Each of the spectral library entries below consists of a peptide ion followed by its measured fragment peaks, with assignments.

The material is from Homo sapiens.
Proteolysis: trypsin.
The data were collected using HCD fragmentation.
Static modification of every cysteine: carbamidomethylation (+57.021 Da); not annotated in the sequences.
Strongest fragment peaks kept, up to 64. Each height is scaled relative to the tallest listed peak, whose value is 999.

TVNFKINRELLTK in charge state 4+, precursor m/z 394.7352
173.13 [999] = a2
129.10 [653] = y1-H2O
120.08 [351] = imm F
234.12 [345] = NF-CO internal
130.09 [251] = y1-NH3
147.11 [225] = y1
248.16 [196] = y2
493.80 [164] = y8 2+
155.12 [161]
603.35 [133]
157.13 [122]
631.38 [119] = y10 2+
986.61 [118] = y8
217.10 [118]
128.11 [108]
201.12 [106] = b2
214.12 [105] = VN internal
230.15 [103] = y2-H2O
557.85 [95] = y9 2+
626.36 [92]
739.44 [74]
513.28 [70] = INRE internal
305.99 [70]
130.07 [63]
175.09 [62]
169.10 [58]
262.12 [56] = NF internal
754.46 [53]
442.93 [51]
688.91 [51]
873.52 [49] = y7
197.09 [46]
1015.59 [44]
399.24 [30] = REL internal
185.13 [29]
361.24 [28] = y3
602.35 [27]
373.19 [27]
867.54 [27]
822.49 [26]
175.12 [26]
858.51 [26]
968.59 [25] = y8-H2O
185.16 [25]
183.11 [25] = b2-H2O
276.17 [24] = FK internal
437.26 [24] = y7 2+
950.58 [23]
796.48 [23]
688.41 [22] = y11 2+
474.33 [22] = y4
875.53 [22]
286.15 [21]
598.37 [21]
120.09 [21]
924.58 [21]
576.31 [21]
613.37 [20]
343.16 [20]
1129.65 [20]
788.44 [20]
136.08 [19]
1014.61 [19]
245.09 [19]
ID confidence: secure

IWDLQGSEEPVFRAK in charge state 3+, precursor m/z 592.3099
717.44 [999] = y6
141.10 [866]
1119.58 [577] = y10
738.38 [475] = y13 2+
120.08 [419] = imm F
272.18 [412] = a2
786.37 [388]
201.12 [363] = y2-NH3
831.92 [332] = y14 2+ iso1
159.09 [314] = imm W
415.20 [303] = b3
615.81 [254] = y11-NH3 2+
355.07 [251]
277.12 [243]
359.22 [240] = y6 2+
102.06 [235] = imm E
521.32 [233] = y4
831.41 [214] = y14 2+
302.11 [212] = WD internal
187.09 [200]
351.20 [199]
680.87 [198] = y12 2+
147.11 [190] = y1
300.17 [183] = b2
644.40 [183]
846.49 [174] = y7
975.53 [167] = y8
101.07 [164] = imm Q
183.15 [162]
129.10 [156] = y1-H2O
249.12 [155]
620.39 [152] = y5
229.12 [141] = DL internal
136.08 [141]
266.11 [137]
130.09 [135] = y1-NH3
615.32 [135] = y11-H2O 2+
113.11 [135]
624.32 [133] = y11 2+
1247.62 [133] = y11
132.08 [129]
1062.55 [128] = y9
334.18 [110]
130.07 [108]
357.18 [108] = DLQ internal
906.53 [103]
414.74 [103] = y7-H2O 2+
374.25 [102] = y3
807.46 [96]
560.29 [96] = y10 2+
294.18 [92]
173.13 [91]
169.13 [89] = PV-CO internal
197.13 [79] = PV internal
730.38 [60]
498.75 [58]
285.09 [55]
386.73 [54]
101.01 [54]
729.86 [52] = y13-NH3 2+
822.90 [52] = y14-NH3 2+
685.32 [52]
1230.60 [51] = y11-NH3
729.37 [51] = y13-H2O 2+
ID confidence: secure

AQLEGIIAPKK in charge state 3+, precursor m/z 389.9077
372.26 [999] = y3
129.10 [747] = y1-H2O
443.30 [724] = y4
200.10 [653] = b2
226.15 [627]
726.49 [508] = y7
556.38 [497] = y5
215.14 [469]
183.08 [458] = b2-NH3
147.11 [360] = y1
110.07 [337]
149.02 [319]
243.13 [300]
541.31 [270]
300.15 [258] = LEG internal
359.20 [232]
130.09 [225] = y1-NH3
355.07 [225]
166.05 [220]
197.13 [203]
275.21 [198] = y2
304.14 [195]
102.06 [188] = imm E
855.53 [176] = y8
332.14 [173]
136.08 [167]
413.73 [164]
143.12 [161]
187.07 [152]
411.19 [148]
141.10 [146]
120.08 [145]
405.22 [140]
404.25 [132]
185.16 [132]
320.69 [131]
419.26 [126] = y8-H2O 2+
271.16 [123]
385.24 [118]
258.16 [114]
225.12 [113]
223.06 [112]
247.12 [106]
276.15 [100]
170.06 [98]
359.70 [98]
297.19 [98] = APK internal
565.33 [98]
159.09 [96]
175.12 [94]
380.21 [91]
354.25 [89] = y3-H2O
524.27 [88]
210.02 [88]
157.13 [82]
130.07 [81]
185.13 [79]
167.05 [79]
234.14 [78]
362.73 [77]
633.31 [73]
167.03 [73]
290.16 [72]
171.11 [72]
ID confidence: secure

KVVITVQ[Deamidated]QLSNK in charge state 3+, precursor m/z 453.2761
348.19 [999] = y3
541.37 [914] = b5
718.37 [892] = y6
523.36 [806] = b5-H2O
461.27 [801] = y4
589.33 [787] = y5
129.10 [637] = y1-H2O
640.44 [568] = b6
591.32 [549]
572.31 [470] = y5-NH3
700.37 [441] = y6-H2O
315.20 [410]
440.32 [374] = b4
261.16 [335] = y2
240.10 [309]
706.34 [263]
147.11 [253] = y1
171.15 [252] = VV-CO internal
244.17 [249]
435.26 [245]
201.12 [242] = TV internal
683.34 [233]
571.32 [232] = y5-H2O
327.24 [221] = b3
708.36 [217]
410.28 [211]
622.43 [194] = b6-H2O
704.40 [191]
122.08 [185]
513.38 [172] = a5
136.08 [169]
769.49 [164] = b7
897.54 [164] = b8
173.13 [163] = TV-CO internal
199.14 [161] = VV internal
612.44 [159] = a6
436.23 [151]
183.15 [149]
226.12 [148]
286.16 [146] = y5-H2O 2+
428.29 [142]
129.07 [141]
298.14 [138]
175.07 [138]
353.18 [133]
313.15 [129]
120.08 [128]
817.44 [127] = y7
444.25 [124] = y4-NH3
258.11 [122] = Q[Deamidated]Q internal
244.13 [114] = y2-NH3
692.36 [113]
197.13 [109] = IT-H2O internal
203.07 [108]
331.16 [103] = y3-NH3
185.13 [103]
506.34 [102]
229.12 [102] = VQ[Deamidated] internal
130.09 [94] = y1-NH3
167.12 [94]
395.27 [58]
215.14 [58] = IT internal
262.18 [56] = b5-H2O 2+
509.35 [55]
ID confidence: secure

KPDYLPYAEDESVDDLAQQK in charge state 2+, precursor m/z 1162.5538
617.33 [999] = b5
1708.78 [568] = y15 iso1
1707.77 [467] = y15
587.35 [293] = y5
376.15 [287] = PDY internal
226.15 [266] = b2
341.18 [203] = b3
474.27 [197] = y4
1153.54 [190] = prec-H2O 2+
323.17 [173] = b3-H2O
403.23 [167] = y3
702.38 [93] = y6
275.17 [83] = y2
489.24 [82] = PDYL internal
589.34 [81]
129.10 [80] = y1-H2O
504.25 [78] = b4
385.22 [77] = y3-H2O
258.14 [73] = y2-NH3
817.41 [73] = y7
386.20 [68] = y3-NH3
1133.55 [65] = y10 iso1
1132.54 [65] = y10
1714.19 [61]
147.11 [58] = y1
1376.62 [58] = y12
854.89 [57]
257.16 [55] = y2-H2O
1089.52 [53] = b19 2+
1921.85 [52] = b17
980.56 [51]
696.06 [50]
213.09 [49] = PD internal
1153.29 [49]
948.48 [49] = b8
590.33 [46]
490.22 [45]
500.22 [42]
595.13 [41]
244.69 [38]
251.29 [37]
235.82 [34]
ID confidence: secure